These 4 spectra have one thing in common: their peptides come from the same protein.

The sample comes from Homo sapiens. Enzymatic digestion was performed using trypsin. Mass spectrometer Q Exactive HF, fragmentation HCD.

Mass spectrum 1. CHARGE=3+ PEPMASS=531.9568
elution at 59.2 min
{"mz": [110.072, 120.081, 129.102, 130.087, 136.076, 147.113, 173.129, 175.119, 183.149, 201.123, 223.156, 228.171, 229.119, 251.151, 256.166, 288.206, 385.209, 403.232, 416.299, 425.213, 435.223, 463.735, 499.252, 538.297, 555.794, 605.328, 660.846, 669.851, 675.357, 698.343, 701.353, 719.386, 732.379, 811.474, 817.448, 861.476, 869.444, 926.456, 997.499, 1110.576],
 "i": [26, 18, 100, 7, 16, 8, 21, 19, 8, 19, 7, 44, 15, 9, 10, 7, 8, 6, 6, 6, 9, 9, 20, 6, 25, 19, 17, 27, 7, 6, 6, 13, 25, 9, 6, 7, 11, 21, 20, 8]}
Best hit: (+57.02)-VVEVLAGHGHLYSR
Probability: 85%
What each peak is:
immonium H	110.072
a1	129.102
immonium Y	136.076
y1	175.119
internal VE-CO	201.123
internal HL-CO	223.156
a2	228.171
internal VE	229.119
internal HL	251.151
b2	256.166
b3	385.209
y3	425.213
y7 2+	435.223
y8 2+	463.735
y9 2+	499.252
y4	538.297
y10 2+	555.794
y11 2+	605.328
y12-H2O 2+	660.846
y12 2+	669.851
y5	675.357
y13 2+	719.386
y6	732.379
y7	869.444
y8	926.456
y9	997.499
y10	1110.576

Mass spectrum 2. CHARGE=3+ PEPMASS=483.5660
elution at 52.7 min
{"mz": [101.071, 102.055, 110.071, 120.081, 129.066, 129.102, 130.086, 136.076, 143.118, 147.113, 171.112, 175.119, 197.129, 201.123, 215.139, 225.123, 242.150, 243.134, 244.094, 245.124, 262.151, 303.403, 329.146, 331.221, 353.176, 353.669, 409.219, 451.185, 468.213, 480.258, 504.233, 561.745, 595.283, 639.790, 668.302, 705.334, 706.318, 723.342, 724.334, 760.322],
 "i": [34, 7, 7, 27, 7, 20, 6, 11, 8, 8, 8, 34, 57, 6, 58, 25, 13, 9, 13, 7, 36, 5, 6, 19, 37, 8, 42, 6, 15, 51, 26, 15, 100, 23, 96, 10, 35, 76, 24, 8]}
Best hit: IGGVDMVTDDDRR
Probability: 99%
What each peak is:
a2	143.118
b2	171.112
y1	175.119
internal GGVD	329.146
y2	331.221
y8 2+	504.233
y9 2+	561.745
y11 2+	639.790
y12 2+	668.302
y6-NH3	760.322

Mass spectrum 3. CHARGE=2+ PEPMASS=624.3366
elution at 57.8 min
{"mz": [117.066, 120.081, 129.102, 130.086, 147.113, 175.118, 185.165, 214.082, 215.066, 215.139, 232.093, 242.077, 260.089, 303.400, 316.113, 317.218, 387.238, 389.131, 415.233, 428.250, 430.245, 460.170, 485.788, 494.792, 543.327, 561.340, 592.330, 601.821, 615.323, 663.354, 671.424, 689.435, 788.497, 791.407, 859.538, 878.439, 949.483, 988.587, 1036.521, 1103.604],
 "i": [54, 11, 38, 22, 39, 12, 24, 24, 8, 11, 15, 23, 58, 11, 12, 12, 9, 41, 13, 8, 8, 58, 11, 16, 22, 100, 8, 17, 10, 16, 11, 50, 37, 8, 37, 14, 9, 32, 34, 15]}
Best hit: (+57.02)-SDEAVKPFGLK
Probability: 90%
What each peak is:
a1	117.066
immonium F	120.081
y1-H2O	129.102
y1-NH3	130.086
y1	147.113
a2	232.093
b2-H2O	242.077
b2	260.089
internal DEA	316.113
y3	317.218
b3	389.131
internal PFGL	415.233
internal EAVK	428.250
internal KPFG	430.245
b4	460.170
y9-H2O 2+	485.788
y9 2+	494.792
y5	561.340
prec-H2O 2+	615.323
y6	689.435
y7	788.497
y8	859.538
y9	988.587
y10	1103.604

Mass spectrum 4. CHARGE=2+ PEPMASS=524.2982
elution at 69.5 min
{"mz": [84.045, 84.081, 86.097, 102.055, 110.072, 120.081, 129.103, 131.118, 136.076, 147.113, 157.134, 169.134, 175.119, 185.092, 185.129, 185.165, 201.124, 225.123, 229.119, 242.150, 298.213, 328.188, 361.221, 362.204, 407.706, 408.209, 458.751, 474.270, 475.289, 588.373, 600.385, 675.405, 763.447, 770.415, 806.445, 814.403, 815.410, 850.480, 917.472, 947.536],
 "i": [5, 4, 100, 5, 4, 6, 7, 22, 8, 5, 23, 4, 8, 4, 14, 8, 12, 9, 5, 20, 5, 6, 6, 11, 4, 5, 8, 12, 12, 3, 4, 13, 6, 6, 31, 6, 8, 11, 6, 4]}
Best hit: LQMSILGSAK
Probability: 99%
What each peak is:
immonium Q-NH3	84.045
immonium K-NH3	84.081
immonium L/I	86.097
y1-H2O	129.103
y1	147.113
y2-NH3	201.124
b2-NH3	225.123
b2	242.150
y4	362.204
y9-H2O 2+	458.751
y5	475.289
y6	588.373
y7	675.405
y8	806.445
y9-NH3	917.472

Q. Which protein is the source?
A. Fatty acid synthase (FASN, P49327).